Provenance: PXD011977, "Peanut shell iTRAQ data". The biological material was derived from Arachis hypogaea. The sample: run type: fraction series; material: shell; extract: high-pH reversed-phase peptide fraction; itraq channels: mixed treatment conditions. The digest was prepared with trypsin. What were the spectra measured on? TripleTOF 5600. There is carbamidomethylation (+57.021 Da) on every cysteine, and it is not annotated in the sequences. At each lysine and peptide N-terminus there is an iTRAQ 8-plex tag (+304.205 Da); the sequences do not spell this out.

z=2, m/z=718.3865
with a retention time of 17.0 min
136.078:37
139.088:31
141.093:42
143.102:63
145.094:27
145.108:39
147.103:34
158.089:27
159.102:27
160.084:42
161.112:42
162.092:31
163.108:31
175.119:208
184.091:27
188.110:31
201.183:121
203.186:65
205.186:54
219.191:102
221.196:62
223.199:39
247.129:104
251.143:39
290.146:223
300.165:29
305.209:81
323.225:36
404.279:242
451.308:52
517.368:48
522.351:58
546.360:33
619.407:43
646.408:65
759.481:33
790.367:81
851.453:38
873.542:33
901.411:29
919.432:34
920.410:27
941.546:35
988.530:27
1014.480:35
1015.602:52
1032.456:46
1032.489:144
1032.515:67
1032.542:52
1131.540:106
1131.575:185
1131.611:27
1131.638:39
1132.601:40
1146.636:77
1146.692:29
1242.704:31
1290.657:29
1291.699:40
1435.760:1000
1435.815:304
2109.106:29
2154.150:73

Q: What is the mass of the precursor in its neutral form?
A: (m/z − 1.00728) × 2 = 1434.758 Da.

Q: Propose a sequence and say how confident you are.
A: VLELNASDDR
Reliability: confident, 99%

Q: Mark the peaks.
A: y1 175.119, y2 290.146, b1 404.279, b2 517.368, b3 646.408, b4 759.481, y7 790.367, b5 873.542, y8-H2O 901.411, y9-H2O 1014.480, y9 1032.489, b8 1146.636, p 1435.760

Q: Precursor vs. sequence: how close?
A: The calculated m/z comes out at 718.3883, for an error of -2.6 ppm.

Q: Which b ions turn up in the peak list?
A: b1, b2, b3, b4, b5 and b8.

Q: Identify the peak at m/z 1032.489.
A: At m/z 1032.489: y9, corresponding to the last 9 residues (LELNASDDR), charge 1+.

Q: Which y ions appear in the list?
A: y1, y2, y7 and y9.